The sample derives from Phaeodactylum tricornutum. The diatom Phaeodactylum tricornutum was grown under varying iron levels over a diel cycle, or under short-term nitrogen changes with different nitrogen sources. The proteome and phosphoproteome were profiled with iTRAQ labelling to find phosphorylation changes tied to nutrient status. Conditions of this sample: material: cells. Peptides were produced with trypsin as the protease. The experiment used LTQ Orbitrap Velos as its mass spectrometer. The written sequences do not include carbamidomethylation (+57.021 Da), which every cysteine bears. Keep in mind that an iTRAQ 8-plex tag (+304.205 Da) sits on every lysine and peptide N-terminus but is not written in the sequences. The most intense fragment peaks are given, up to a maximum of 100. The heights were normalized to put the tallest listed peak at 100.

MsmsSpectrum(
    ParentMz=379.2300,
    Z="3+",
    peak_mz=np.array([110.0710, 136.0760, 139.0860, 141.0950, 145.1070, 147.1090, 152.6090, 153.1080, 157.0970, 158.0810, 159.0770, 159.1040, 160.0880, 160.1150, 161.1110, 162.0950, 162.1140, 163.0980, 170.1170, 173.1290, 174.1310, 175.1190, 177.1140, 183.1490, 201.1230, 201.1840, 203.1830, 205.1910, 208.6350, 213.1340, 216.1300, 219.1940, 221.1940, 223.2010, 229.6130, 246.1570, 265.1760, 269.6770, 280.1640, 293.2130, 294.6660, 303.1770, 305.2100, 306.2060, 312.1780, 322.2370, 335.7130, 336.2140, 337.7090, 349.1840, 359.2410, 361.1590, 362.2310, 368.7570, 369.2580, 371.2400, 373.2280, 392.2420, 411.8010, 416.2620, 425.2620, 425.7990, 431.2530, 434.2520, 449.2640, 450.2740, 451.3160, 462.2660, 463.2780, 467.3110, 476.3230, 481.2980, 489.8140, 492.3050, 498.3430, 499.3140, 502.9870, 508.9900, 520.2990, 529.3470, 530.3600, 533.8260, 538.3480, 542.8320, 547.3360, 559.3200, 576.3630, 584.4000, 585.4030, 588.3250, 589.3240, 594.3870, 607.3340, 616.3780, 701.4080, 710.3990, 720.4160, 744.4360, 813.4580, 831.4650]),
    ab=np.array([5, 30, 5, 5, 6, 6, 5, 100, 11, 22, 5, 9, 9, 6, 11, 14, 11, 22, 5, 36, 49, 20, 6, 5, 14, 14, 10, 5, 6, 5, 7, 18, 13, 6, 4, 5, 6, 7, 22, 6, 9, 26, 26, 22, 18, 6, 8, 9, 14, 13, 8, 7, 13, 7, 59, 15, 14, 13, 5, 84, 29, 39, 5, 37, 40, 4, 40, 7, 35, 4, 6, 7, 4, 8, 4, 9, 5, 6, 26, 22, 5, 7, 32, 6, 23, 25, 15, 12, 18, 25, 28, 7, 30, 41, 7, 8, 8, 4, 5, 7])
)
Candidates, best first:
* SGASLLQR (99%)
Chemical formula: C41[13C]7H86N15[15N]O15
Precursor error: +1.6 ppm
Source protein: Uncharacterized protein (PTTT1_LOCUS48266, A0A8J9TEP1)
Protein positions: 31-38
Species: Phaeodactylum tricornutum
Ion assignments: 175.1190: y1+; 208.6350: y3++; 265.1760: y4++; 303.1770: y2+; 305.2100: tag ion; 373.2280: precursor-H2O+++; 392.2420: b1+; 416.2620: y3+; 431.2530: b2-H2O+; 449.2640: b2+; 492.3050: a3+; 520.2990: b3+; 529.3470: y4+; 589.3240: b4-H2O+; 607.3340: b4+; 616.3780: y5+; 720.4160: b5+; 744.4360: y7+